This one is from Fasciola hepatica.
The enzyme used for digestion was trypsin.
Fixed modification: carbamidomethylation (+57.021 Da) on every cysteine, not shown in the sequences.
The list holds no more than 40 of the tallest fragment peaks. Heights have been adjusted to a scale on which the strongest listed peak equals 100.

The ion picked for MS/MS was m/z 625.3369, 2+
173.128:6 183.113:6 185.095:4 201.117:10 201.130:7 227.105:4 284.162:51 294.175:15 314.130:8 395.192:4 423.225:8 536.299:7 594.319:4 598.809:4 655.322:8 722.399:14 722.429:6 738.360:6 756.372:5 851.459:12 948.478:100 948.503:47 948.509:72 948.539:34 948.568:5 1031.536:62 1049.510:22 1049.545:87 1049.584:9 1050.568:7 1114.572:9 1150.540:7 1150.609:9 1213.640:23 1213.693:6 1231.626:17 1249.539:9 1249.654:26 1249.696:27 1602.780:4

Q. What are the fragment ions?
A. y9 1049.545 | y9-H2O 1031.536 | b3-H2O 284.162 | y8 948.503 | y6 722.399 | y7 851.459 | y10 1150.609 | y3 423.225 | y4 536.299 | b2-H2O 183.113 | a2 173.128

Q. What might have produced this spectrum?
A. VTTPESVLEFK
Assignment confidence: near certain
Also possible: none in contention